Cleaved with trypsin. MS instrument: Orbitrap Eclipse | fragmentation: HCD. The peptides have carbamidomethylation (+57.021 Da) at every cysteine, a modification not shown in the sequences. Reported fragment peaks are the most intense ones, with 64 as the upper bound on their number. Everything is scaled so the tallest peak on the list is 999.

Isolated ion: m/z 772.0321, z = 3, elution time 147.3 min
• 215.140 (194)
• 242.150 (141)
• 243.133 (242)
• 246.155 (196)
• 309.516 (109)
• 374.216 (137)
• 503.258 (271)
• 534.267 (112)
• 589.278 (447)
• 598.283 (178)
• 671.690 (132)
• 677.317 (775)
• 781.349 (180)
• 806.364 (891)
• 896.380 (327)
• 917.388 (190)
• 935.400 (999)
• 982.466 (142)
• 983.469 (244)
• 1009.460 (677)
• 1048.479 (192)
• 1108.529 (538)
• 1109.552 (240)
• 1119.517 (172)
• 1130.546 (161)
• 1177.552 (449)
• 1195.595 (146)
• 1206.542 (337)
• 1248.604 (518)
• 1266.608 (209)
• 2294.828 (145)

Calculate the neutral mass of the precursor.
2313.074 Da, from (m/z − 1.00728) × 3.

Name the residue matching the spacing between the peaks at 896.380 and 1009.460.
The gap amounts to 113.080; the matching residue is leucine or isoleucine (L/I) at residue mass 113.084.

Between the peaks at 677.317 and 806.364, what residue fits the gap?
A gap of 129.047 fits glutamate (E), residue mass 129.043.

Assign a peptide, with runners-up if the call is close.
[Acetyl]-MEELVHDLVSALEESSEQAR 99%

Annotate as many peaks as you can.
246.155 y_2+; 374.216 y_3+; 503.258 y_4+; 677.317 y_6+; 806.364 y_7+; 935.400 y_8+; 1048.479 y_9+; 1119.517 y_10+; 1206.542 y_11+; 781.349 b_6+; 896.380 b_7+; 1009.460 b_8+; 1108.529 b_9+; 598.283 b_10++; 1266.608 b_11+; 917.388 y_8-H2O+; 1177.552 b_10-H2O+; 589.278 b_10-H2O++; 1248.604 b_11-H2O+; 215.140 internal EL-CO; 243.133 internal EL